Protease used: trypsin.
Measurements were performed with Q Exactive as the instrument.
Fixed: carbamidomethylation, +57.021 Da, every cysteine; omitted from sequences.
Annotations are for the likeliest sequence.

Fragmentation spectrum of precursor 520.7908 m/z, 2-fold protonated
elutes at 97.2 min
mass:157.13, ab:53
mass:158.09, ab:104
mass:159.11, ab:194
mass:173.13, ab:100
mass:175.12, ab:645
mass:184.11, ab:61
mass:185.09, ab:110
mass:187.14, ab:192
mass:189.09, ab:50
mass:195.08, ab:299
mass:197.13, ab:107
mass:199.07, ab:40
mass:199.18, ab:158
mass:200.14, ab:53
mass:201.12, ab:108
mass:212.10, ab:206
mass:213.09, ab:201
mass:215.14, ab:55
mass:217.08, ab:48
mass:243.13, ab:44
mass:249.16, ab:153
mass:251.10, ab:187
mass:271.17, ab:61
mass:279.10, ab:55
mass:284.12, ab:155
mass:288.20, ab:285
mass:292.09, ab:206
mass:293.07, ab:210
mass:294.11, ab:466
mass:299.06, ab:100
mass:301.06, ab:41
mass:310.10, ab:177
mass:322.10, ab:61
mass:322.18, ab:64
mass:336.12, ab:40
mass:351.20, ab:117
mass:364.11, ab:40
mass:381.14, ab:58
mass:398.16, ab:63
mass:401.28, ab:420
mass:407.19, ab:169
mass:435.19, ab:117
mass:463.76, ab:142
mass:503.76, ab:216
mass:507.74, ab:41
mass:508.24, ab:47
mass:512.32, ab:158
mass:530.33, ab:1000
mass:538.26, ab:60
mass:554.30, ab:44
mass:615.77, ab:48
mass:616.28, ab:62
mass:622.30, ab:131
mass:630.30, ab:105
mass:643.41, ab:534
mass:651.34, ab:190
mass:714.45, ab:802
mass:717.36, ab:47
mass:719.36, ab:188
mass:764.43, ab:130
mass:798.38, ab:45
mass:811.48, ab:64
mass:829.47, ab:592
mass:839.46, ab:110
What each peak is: y1 175.12, y2 288.20, y3 401.28, y4 530.33, y5 643.41, y6 714.45, y7 829.47, y8^2 463.76, b2 212.10, b4 398.16, y1-NH3 158.09, y2-NH3 271.17, y4-H2O 512.32, b2-NH3 195.08, b3-NH3 310.10, b4-NH3 381.14, a2 184.11, int PD-CO 185.09, int PD 213.09, int LE-CO 215.14, int LE 243.13, int PDA 284.12
Top candidate: NPDALELLR
Certainty: confident, 99%
Mods: none
Molecular formula: C45H77N13O15
Calculated mass: 1039.5662 Da
Intensity explained: 57%
Cleavages seen: 8 of 8
Precursor neutral mass: 1039.567 Da
Residues whose order the peaks leave open: none